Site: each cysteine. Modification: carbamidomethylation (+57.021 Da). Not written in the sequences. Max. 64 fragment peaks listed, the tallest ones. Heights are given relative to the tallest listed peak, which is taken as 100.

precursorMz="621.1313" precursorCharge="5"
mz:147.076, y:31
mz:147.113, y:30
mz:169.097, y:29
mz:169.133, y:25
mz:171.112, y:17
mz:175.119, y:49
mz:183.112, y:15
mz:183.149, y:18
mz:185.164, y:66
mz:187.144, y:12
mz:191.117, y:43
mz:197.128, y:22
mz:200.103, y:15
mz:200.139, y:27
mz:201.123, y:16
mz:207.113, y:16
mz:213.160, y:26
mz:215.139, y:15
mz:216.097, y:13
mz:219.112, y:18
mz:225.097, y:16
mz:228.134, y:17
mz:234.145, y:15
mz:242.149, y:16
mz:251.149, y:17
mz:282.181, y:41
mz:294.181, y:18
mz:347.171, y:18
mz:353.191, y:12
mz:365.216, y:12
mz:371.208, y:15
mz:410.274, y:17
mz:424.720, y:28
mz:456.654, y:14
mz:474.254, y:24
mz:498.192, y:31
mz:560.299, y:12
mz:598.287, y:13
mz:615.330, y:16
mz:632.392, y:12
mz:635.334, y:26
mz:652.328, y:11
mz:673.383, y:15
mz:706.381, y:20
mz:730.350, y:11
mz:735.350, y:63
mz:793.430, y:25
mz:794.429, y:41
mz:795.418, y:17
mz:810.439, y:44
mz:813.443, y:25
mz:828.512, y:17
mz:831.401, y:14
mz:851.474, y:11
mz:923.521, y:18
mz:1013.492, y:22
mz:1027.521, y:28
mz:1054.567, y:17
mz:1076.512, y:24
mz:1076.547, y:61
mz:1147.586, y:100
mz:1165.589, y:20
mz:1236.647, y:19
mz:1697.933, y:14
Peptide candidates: {"QDDRPPLTSLLSKPAIPPVASSTDMLHSK": "very likely"}
Molecular formula: C135H225N37O44S; Calculated mass: 3100.6227 Da; Precursor mass error: -0.8 ppm; Matched intensity: 16%; Order not shown by the fragments: Q1-L11, S12-A15, I16-V19, A20-S22, M25-L26
Fragment ions:
mz:147.076, y:31, ann:n/a
mz:147.113, y:30, ann:y1
mz:169.097, y:29, ann:n/a
mz:169.133, y:25, ann:n/a
mz:171.112, y:17, ann:n/a
mz:175.119, y:49, ann:n/a
mz:183.112, y:15, ann:n/a
mz:183.149, y:18, ann:n/a
mz:185.164, y:66, ann:n/a
mz:187.144, y:12, ann:n/a
mz:191.117, y:43, ann:n/a
mz:197.128, y:22, ann:n/a
mz:200.103, y:15, ann:n/a
mz:200.139, y:27, ann:n/a
mz:201.123, y:16, ann:n/a
mz:207.113, y:16, ann:n/a
mz:213.160, y:26, ann:n/a
mz:215.139, y:15, ann:n/a
mz:216.097, y:13, ann:a2
mz:219.112, y:18, ann:n/a
mz:225.097, y:16, ann:n/a
mz:228.134, y:17, ann:n/a
mz:234.145, y:15, ann:y2
mz:242.149, y:16, ann:n/a
mz:251.149, y:17, ann:n/a
mz:282.181, y:41, ann:n/a
mz:294.181, y:18, ann:n/a
mz:347.171, y:18, ann:n/a
mz:353.191, y:12, ann:y3-H2O
mz:365.216, y:12, ann:n/a
mz:371.208, y:15, ann:y3
mz:410.274, y:17, ann:n/a
mz:424.720, y:28, ann:n/a
mz:456.654, y:14, ann:n/a
mz:474.254, y:24, ann:n/a
mz:498.192, y:31, ann:b4-NH3
mz:560.299, y:12, ann:n/a
mz:598.287, y:13, ann:n/a
mz:615.330, y:16, ann:y5
mz:632.392, y:12, ann:n/a
mz:635.334, y:26, ann:n/a
mz:652.328, y:11, ann:n/a
mz:673.383, y:15, ann:n/a
mz:706.381, y:20, ann:n/a
mz:730.350, y:11, ann:y6
mz:735.350, y:63, ann:n/a
mz:793.430, y:25, ann:n/a
mz:794.429, y:41, ann:n/a
mz:795.418, y:17, ann:n/a
mz:810.439, y:44, ann:b15++
mz:813.443, y:25, ann:n/a
mz:828.512, y:17, ann:n/a
mz:831.401, y:14, ann:y7
mz:851.474, y:11, ann:n/a
mz:923.521, y:18, ann:n/a
mz:1013.492, y:22, ann:n/a
mz:1027.521, y:28, ann:n/a
mz:1054.567, y:17, ann:n/a
mz:1076.512, y:24, ann:y10
mz:1076.547, y:61, ann:n/a
mz:1147.586, y:100, ann:n/a
mz:1165.589, y:20, ann:n/a
mz:1236.647, y:19, ann:b11
mz:1697.933, y:14, ann:n/a

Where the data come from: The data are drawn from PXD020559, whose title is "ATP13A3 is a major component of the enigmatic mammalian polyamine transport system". Sampled organism(s): Cricetulus griseus. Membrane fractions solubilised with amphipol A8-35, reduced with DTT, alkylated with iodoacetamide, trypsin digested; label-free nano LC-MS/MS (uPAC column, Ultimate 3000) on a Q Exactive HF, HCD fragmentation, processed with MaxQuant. Sample conditions: strain: CHO cells; material: cells; extract: membrane fraction. Proteolysis: trypsin. The instrument in this experiment was Q Exactive HF. Charge deconvolution was applied to those fragments whose charge was readable.